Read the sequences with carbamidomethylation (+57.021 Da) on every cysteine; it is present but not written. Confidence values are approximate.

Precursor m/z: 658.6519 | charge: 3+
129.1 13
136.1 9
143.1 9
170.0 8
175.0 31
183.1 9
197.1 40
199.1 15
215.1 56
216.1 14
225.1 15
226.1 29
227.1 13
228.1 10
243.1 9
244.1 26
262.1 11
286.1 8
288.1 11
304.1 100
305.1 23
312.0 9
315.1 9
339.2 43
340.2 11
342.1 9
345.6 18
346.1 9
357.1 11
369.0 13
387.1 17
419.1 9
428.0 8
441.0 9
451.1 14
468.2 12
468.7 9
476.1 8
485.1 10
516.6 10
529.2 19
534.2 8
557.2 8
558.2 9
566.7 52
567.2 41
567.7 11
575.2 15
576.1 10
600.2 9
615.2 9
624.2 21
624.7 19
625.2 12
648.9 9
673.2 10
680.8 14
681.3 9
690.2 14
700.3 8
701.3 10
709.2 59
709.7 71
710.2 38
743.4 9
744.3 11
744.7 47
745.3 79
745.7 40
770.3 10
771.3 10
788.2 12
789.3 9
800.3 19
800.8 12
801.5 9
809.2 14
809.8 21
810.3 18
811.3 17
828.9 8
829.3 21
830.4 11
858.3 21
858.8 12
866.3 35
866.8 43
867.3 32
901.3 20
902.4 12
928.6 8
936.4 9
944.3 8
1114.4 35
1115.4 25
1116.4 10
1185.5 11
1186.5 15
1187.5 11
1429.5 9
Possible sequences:
1. ELNEAGIDTILDDRDER: 99%
Modifications: none; Chemical formula: C80H132N24O34; Intensity explained: 33%; Bonds covered: 13 of 16; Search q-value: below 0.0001; Source protein: Proline--tRNA ligase (proS, Q116D3); Order taken from the database: E1-L2, I10-D12
Ion assignments:
170.0	b3-H2O++
175.0	y1
215.1	a2
225.1	b2-H2O
243.1	b2
286.1	y2-H2O
304.1	y2
339.2	b3-H2O
357.1	b3
419.1	y3
468.2	b4-H2O
516.6	y8++
557.2	b5 or y4-H2O
566.7	y9++
575.2	y4
624.2	y10++
680.8	y11++
690.2	y5
709.7	y12++
745.3	y13++
866.8	y15++

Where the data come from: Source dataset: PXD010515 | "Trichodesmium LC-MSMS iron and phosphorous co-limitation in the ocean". Sample organism: Trichodesmium erythraeum IMS101. Conditions of this sample: strain: IMS101. Peptides were produced with trypsin as the protease. Instrument: Orbitrap Fusion. Fragment tolerance: 0.5 m/z.